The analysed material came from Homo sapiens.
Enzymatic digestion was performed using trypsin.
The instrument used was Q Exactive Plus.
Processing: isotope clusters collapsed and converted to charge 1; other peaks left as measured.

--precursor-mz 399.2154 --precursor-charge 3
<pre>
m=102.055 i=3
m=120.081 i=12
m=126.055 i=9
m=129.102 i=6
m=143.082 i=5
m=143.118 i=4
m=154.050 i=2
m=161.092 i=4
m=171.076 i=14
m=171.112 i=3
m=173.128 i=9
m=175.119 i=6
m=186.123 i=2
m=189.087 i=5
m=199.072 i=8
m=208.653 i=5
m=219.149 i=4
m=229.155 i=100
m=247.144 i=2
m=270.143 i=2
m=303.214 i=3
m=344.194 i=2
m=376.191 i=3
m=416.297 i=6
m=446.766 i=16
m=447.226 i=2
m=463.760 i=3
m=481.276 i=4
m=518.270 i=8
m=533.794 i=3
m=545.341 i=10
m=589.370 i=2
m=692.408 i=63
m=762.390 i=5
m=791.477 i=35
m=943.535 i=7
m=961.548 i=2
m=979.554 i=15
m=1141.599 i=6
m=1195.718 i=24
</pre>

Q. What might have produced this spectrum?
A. ESSTVFELKR (confidence 99%)

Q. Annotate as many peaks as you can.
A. 692.41 [y5], 791.48 [y6], 446.77 [y7^2], 979.55 [y8], 120.08 [Imm-F], 545.34 [y4], 199.07 [b2-18], 175.12 [y1], 416.30 [y3], 189.09 [a2], 208.65 [y3^2], 219.15 [internal VF-28], 481.28 [y8-18^2], 102.06 [a1], 303.21 [y2], 533.79 [y9^2], 961.55 [y8-18], 247.14 [internal VF]

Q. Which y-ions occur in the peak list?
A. y1, y2, y3, y4, y5, y6, y7, y8 and y9.